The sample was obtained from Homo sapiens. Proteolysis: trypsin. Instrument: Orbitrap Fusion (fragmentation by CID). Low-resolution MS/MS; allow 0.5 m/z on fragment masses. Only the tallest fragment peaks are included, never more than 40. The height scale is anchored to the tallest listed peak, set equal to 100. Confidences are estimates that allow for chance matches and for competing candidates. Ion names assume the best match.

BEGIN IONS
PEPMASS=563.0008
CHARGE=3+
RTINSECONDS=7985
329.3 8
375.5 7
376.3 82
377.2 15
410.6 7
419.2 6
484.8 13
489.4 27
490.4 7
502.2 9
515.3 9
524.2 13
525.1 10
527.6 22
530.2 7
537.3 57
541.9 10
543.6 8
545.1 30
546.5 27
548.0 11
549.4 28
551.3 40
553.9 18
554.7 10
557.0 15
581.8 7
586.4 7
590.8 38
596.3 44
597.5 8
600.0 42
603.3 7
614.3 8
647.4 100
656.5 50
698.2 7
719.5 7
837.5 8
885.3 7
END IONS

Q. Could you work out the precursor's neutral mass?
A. Mass (neutral) 1685.981 Da, computed as (m/z − 1.00728) × 3.

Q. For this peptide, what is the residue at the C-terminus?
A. K = lysine.

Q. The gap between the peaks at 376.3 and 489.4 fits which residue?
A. gap=113.1; residue=leucine or isoleucine (L/I); residue mass=113.1

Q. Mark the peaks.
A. 376.3 y1; 489.4 y2; 719.5 y4; 546.5 y8++; 329.3 b1; 596.3 b4; 837.5 b7; 419.2 b7++; 484.8 b8++; 549.4 b9++; 600.0 b10++; 656.5 b11++; 590.8 b10-H2O++; 647.4 b11-H2O++; 377.2 y1 13C; 490.4 y2 13C; 597.5 b4 13C

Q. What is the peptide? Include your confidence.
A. [+229.1629]-VPGIPSGMETLK[+229.1629] (confident, 99%)